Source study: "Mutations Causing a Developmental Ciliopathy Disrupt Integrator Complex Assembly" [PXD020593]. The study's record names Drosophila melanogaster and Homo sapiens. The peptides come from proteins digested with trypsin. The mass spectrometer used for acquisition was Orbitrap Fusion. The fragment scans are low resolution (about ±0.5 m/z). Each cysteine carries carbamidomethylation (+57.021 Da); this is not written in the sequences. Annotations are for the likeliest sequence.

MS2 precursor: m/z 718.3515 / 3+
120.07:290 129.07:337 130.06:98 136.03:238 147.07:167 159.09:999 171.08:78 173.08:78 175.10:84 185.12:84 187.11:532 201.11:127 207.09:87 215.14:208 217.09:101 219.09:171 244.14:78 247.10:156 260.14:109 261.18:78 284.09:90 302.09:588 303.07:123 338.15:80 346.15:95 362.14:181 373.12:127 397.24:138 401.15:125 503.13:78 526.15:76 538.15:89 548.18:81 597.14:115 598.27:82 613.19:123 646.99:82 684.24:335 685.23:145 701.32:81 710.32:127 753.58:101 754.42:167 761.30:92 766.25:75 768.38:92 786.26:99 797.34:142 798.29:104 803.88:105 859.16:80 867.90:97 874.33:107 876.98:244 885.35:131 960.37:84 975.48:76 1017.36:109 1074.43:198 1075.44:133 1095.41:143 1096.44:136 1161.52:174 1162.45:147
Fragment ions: immonium F 120.07, y1-H2O 129.07, immonium Y 136.03, y1 147.07, a2 159.09, b2 187.11, y2 260.14, b3-H2O 284.09, b3 302.09, a4 373.12, y3 397.24, b4 401.15, y14+++ 503.13, y4 526.15, b5 548.18, b12++ or y5 597.14, y6 684.24, y6 13C 685.23, y7 797.34, y15++ 803.88, y16-H2O++ 867.90, y16++ 876.98, y8 960.37, y9 1017.36, y10 1074.43, y10 13C 1075.44, y11 1161.52, y11 13C 1162.45
Call: SVDVFVTDESGGYISAEHIK - 0.99
Modifications: none | Formula: C95H145N23O34 | Monoisotopic mass: 2152.0324 Da | Mass error: +0.1 ppm | Explained intensity: 61% | Bond coverage: 15 of 19 | Precursor neutral mass: 2152.033 Da